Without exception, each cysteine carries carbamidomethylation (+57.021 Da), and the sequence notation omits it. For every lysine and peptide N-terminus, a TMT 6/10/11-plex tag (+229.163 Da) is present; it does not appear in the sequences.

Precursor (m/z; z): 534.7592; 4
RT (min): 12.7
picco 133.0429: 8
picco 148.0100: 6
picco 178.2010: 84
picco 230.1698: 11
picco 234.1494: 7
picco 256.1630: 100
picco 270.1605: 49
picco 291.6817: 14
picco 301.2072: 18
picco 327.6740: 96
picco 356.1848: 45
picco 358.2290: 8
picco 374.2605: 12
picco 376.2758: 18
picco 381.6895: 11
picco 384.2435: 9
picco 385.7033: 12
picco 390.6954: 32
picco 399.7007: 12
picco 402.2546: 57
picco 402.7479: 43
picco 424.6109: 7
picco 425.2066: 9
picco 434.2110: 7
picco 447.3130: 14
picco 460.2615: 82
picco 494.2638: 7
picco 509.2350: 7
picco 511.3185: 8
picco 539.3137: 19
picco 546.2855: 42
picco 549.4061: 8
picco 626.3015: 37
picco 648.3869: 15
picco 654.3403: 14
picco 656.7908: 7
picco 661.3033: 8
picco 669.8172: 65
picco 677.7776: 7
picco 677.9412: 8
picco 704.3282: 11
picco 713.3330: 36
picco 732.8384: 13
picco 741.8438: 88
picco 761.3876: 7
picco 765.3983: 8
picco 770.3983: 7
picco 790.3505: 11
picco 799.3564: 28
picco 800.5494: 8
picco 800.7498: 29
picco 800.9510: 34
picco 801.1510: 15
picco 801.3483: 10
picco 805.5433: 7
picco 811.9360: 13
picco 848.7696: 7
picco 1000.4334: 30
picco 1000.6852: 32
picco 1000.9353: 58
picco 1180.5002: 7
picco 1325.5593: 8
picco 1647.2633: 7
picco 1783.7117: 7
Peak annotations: y1 +K = 376.28, y2 +A = 447.31, y4 +NS = 648.39, y5++ +R = 402.75, y6++ +D = 460.26, y8++ +GD = 546.29, y9++ +C = 626.30, y10++ +S = 669.82, y11++ +S = 713.33, y12++ +G = 741.84, y13++ +D = 799.36, b1 +A = 301.21, b2 +T = 402.25, b3 +H = 539.31, b3++ = 270.16, b4 +D = 654.34, b4++ = 327.67, b5++ +G = 356.18, b6++ +S = 399.70, y10-NH3++ = 661.30, y11-H2O++ = 704.33, y12-H2O++ = 732.84, y13-H2O++ = 790.35, b2-H2O = 384.24, b6-H2O++ = 390.70, b7-H2O++ = 434.21, a2 = 374.26, a3 = 511.32, immonium C(cam) = 133.04, whole tag = 230.17
ID: ATHDGSSCGDDRNSAK
Certainty: 99%
Precursor error: +0.4 ppm | Matched intensity: 60% | Protein match: Lysosome-associated membrane glycoprotein 2 (Lamp2, P17047) | Species: Mus musculus | Precursor neutral mass: 2135.008 Da | Stretches of unproven order: G9-D10, N13-S14

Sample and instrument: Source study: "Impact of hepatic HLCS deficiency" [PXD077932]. Biological source: Mus musculus. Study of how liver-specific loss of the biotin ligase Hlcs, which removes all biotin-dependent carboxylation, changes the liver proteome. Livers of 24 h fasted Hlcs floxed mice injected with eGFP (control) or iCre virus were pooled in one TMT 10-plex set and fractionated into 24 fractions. The sample: run type: fraction series; material: liver; genotype: Hlcs floxed; time: 24 h fasted; tmt mix: eGFP-injected control and iCre-injected Hlcs liver knockout; fraction: 24. The proteins were cleaved with trypsin. How were the spectra acquired? On Orbitrap Fusion Lumos, using HCD.